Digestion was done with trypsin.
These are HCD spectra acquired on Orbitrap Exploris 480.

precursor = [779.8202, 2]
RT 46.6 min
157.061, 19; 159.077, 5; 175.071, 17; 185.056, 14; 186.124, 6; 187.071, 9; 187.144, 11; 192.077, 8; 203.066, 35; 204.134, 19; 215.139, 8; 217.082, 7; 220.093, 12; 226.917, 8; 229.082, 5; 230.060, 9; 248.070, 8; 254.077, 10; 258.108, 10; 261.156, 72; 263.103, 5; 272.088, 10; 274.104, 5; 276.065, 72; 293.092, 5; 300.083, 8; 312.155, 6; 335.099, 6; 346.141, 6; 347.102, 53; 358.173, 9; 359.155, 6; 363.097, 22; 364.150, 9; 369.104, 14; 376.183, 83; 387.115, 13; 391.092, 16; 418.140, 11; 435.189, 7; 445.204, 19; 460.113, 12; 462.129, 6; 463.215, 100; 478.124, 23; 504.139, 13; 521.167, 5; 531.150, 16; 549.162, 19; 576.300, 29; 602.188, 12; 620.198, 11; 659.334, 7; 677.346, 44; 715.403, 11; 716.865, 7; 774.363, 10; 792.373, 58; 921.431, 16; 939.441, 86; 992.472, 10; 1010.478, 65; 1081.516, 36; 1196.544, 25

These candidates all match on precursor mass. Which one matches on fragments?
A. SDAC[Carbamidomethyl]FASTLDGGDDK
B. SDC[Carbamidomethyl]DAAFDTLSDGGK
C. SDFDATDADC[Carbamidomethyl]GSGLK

Candidate B, SDC[Carbamidomethyl]DAAFDTLSDGGK.

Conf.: almost certain
Peak annotations:
| m/z | ion |
|---|---|
| 463.215 | y5 |
| 939.441 | y9 |
| 376.183 | y4 |
| 276.065 | int(DC[Carbamidomethyl]) |
| 261.156 | y3 |
| 1010.478 | y10 |
| 792.373 | y8 |
| 347.102 | int(C[Carbamidomethyl]DA) |
| 677.346 | y7 |
| 1081.516 | y11 |
| 203.066 | b2 |
| 576.300 | y6 |
| 1196.544 | y12 |
| 478.124 | b4 |
| 363.097 | b3 |
| 445.204 | y5-H2O |
| 549.162 | b5 |
| 204.134 | y2 |
| 175.071 | a2 |
| 921.431 | y9-H2O |
| 531.150 | b5-H2O |
| 391.092 | int(DC[Carbamidomethyl]D) |
| 185.056 | b2-H2O |
| 602.188 | b6-H2O |
| 460.113 | b4-H2O |
| 187.144 | int(TL-CO) |
| 418.140 | int(C[Carbamidomethyl]DAA) |
| 620.198 | b6 |
| 258.108 | int(DAA) |
| 992.472 | y10-H2O |
| 774.363 | y8-H2O |
| 364.150 | int(FDT) |
| 358.173 | y4-H2O |
| 187.071 | int(DA) |
| 215.139 | int(TL) |
| 248.070 | int(DC[Carbamidomethyl]-CO) |
| 659.334 | y7-H2O |
| 435.189 | int(AFDT) |
| 217.082 | int(DT) |
| 462.129 | int(DC[Carbamidomethyl]DA) |
| 346.141 | int(FDT-H2O) |
| 186.124 | y2-H2O |
| 359.155 | y4-NH3 |
| 335.099 | a3 |
| 159.077 | int(DA-CO) |
| 263.103 | int(FD) |
| 521.167 | a5 |